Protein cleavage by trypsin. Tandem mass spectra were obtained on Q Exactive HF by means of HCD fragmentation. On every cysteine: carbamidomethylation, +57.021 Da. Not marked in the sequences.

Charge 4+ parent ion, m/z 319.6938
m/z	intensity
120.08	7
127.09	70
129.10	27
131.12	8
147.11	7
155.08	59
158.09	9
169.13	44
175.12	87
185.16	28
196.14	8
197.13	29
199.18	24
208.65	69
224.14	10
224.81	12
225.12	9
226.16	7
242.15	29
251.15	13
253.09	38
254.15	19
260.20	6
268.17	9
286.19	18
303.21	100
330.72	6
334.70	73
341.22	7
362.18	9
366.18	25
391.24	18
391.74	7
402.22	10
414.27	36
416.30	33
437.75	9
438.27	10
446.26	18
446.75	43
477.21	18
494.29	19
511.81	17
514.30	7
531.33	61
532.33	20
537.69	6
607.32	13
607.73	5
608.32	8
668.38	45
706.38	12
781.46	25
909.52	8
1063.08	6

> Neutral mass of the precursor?
First m/z − 1.00728, then × 4: 1274.746 Da.

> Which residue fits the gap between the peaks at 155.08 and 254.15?
The distance between the peaks is 99.07, which fits the residue mass of valine (V), 99.07.

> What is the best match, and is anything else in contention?
GPVLQLHDLKR
Estimated probability: 99%
Close rivals: none close

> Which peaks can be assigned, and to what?
127.09 = a2 | 155.08 = b2 | 158.09 = y1-NH3 | 169.13 = internal PV-CO | 175.12 = y1 | 197.13 = internal PV | 208.65 = y3²⁺ | 226.16 = a3 | 242.15 = internal LQ | 251.15 = internal LH | 253.09 = internal HD | 254.15 = b3 | 286.19 = y2-NH3 | 303.21 = y2 | 334.70 = y5²⁺ | 341.22 = internal VLQ | 366.18 = internal LHD | 391.24 = y6²⁺ | 416.30 = y3 | 446.26 = y7-H2O²⁺ | 446.75 = y7-NH3²⁺ | 511.81 = y8²⁺ | 514.30 = y4-NH3 | 531.33 = y4 | 668.38 = y5 | 781.46 = y6 | 909.52 = y7

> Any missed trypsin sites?
1, after K10.

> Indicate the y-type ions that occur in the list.
y1, y2, y3, y4, y5, y6, y7 and y8.

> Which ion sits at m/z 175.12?
m/z 175.12 = y1; the last residue (R), charge 1+.